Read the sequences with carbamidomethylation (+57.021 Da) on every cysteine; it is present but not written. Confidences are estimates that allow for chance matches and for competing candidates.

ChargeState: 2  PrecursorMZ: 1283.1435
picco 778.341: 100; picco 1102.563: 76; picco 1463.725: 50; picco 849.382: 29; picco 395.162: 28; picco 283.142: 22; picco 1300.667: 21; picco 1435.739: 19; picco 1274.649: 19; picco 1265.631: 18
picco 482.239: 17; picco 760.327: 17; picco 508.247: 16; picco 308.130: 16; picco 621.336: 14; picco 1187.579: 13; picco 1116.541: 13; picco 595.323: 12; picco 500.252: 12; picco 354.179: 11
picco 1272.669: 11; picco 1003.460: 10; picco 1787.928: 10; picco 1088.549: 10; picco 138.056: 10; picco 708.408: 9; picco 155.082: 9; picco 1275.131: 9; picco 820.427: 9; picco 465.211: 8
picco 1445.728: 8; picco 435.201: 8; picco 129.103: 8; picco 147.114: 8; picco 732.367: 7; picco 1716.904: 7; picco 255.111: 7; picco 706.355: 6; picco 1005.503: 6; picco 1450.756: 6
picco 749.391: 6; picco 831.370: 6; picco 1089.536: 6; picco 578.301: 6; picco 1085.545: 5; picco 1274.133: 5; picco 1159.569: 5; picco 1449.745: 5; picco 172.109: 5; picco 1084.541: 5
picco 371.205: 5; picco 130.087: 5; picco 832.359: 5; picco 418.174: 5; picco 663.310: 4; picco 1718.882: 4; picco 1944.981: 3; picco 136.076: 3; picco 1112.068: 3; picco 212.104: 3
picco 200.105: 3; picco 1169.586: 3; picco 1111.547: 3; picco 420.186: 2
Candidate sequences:
  EVDRYDAPGIALYPGQAQ(deam)LLSCK: 0.99
Mods: deamidation on Q18; Elemental formula: C113H177N29O37S; Explained intensity: 78%; Cleavages seen: 13 of 22; Protein match: Proton-activated chloride channel (PACC1, Q9H813); Taxon: Homo sapiens; Measured neutral mass: 2564.272 Da; Order not shown by the fragments: E1-R4, P8-G9, G15-Q16, Q18-C22
Assigned peaks: y1-H2O+ 129.103, y1-NH3+ 130.087, imm. Y 136.076, y1+ 147.114, internal PG 155.082, internal QA-CO 172.109, internal QA 200.105, internal PGQ 283.142, internal PGQA 354.179, internal VDR 371.205, internal DRY 435.201, b4-H2O+ 482.239, b4+ 500.252, b5+ 663.310, b13++ 732.367, y6+ 749.391, b6-H2O+ 760.327, b6+ 778.341, y7+ 820.427, b7-H2O+ 831.370, b7-NH3+ 832.359, b7+ 849.382, b9+ 1003.460, y9+ 1005.503, y10-H2O+ 1084.541, y10-NH3+ 1085.545, a10+ 1088.549, y10+ 1102.563, b10+ 1116.541, b11-H2O+ 1169.586, b11+ 1187.579, y11+ 1265.631, a12+ 1272.669, parent-H2O++ 1274.133, parent-NH3++ 1274.649, b12+ 1300.667, a13+ 1435.739, b13-H2O+ 1445.728, y13+ 1449.745, y13+ isotope 1450.756, b13+ 1463.725, y16+ 1716.904, y17+ 1787.928

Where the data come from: The origin of the sample is Homo sapiens. Digestion: trypsin. Fragmentation technique: HCD.